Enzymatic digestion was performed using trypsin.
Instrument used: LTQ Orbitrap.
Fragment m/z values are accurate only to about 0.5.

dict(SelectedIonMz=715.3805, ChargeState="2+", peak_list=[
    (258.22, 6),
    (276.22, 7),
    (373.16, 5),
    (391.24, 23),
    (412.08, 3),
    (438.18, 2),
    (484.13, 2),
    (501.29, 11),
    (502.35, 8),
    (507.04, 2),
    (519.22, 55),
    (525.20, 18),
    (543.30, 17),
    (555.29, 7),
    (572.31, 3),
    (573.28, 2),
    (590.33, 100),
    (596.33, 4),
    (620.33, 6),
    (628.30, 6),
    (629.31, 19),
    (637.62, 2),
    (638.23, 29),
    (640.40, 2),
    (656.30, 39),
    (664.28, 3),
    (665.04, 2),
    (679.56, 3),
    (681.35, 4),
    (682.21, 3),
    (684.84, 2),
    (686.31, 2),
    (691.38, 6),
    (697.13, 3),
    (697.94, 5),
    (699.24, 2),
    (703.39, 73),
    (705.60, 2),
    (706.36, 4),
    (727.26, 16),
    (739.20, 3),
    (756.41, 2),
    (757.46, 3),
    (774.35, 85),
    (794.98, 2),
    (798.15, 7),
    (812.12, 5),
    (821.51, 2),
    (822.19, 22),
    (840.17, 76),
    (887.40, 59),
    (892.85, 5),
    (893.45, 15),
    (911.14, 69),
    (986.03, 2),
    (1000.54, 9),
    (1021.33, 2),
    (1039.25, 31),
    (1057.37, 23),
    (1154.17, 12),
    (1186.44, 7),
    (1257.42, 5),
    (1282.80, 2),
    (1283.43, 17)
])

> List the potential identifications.
TAAEGLLAIAQDEK
Estimated probability: 0.99

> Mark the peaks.
276.22 is y2, 391.24 is y3, 519.22 is y4, 590.33 is y5, 703.39 is y6, 774.35 is y7, 887.40 is y8, 1000.54 is y9, 1057.37 is y10, 1186.44 is y11, 629.31 is y12^2, 543.30 is b6, 656.30 is b7, 727.26 is b8, 840.17 is b9, 1039.25 is b11, 1283.43 is b13, 258.22 is y2-H2O, 572.31 is y5-H2O, 686.31 is y6-NH3, 756.41 is y7-H2O, 757.46 is y7-NH3, 412.08 is b5-H2O, 525.20 is b6-H2O, 638.23 is b7-H2O, 893.45 is b10-H2O, 628.30 is a7, 501.29 is y4-H2O or y9^2, 706.36 is prec-H2O^2

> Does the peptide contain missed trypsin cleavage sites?
There are none.

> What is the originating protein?
Elongation factor Ts, mitochondrial (EFTS, Q6ZJS7), residues 110 to 123; number of other genes with the same peptide: 1.

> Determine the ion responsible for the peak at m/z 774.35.
Ion y7 is the peak at m/z 774.35: the last 7 residues (AIAQDEK), charge 1+.

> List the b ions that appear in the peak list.
b6, b7, b8, b9, b11 and b13.